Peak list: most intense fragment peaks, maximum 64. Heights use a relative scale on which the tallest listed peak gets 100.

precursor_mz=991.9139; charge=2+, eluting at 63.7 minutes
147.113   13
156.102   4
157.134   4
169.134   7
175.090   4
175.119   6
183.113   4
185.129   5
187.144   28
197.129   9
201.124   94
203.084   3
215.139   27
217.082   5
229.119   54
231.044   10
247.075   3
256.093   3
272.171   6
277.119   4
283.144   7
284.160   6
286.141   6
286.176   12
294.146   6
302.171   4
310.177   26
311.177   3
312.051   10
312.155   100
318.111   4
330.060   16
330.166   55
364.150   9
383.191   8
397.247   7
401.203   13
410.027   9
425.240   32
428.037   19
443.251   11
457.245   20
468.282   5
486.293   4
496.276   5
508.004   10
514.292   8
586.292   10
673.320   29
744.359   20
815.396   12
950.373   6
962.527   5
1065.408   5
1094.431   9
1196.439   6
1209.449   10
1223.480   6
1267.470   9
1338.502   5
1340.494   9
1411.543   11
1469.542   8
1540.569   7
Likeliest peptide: DITLAMDC(gsh)AASEFYK
Estimated probability: 0.90
Other possibilities: n/a
Molecular formula: C83H127N19O31S3; Calculated mass: 1981.8108 Da; Bonds covered: 13 of 14; From protein: Enolase (eno, A6TD53); Neutral mass: 1981.813 Da; Order not shown by the fragments: D1-I2
Interpreted peaks:
- 147.11: y(1)
- 157.13: int. LA-CO
- 175.09: int. AM-CO
- 185.13: int. LA
- 187.14: int. IT-CO
- 197.13: int. IT-H2O
- 201.12: a(2)
- 203.08: int. AM
- 215.14: int. IT
- 217.08: int. SE
- 229.12: b(2)
- 247.08: int. MD
- 277.12: int. EF
- 286.18: int. TLA
- 302.17: a(3)
- 310.18: y(2)
- 312.16: b(3)-H2O
- 318.11: int. AMD
- 330.17: b(3)
- 364.15: int. SEF
- 425.24: b(4)-H2O
- 443.25: b(4)
- 457.25: y(3)
- 486.29: a(5)
- 496.28: b(5)-H2O
- 514.29: b(5)
- 586.29: y(4)
- 673.32: y(5)
- 744.36: y(6)
- 815.40: y(7)
- 1223.48: y(8)
- 1338.50: y(9)
- 1469.54: y(10)
- 1540.57: y(11)

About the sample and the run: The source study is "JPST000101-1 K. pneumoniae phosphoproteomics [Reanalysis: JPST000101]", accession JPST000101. The sample was taken from Klebsiella pneumoniae. Experimental condition: extract: phosphopeptide enrichment. The proteins had been digested by trypsin. Which instrument? TripleTOF 5600.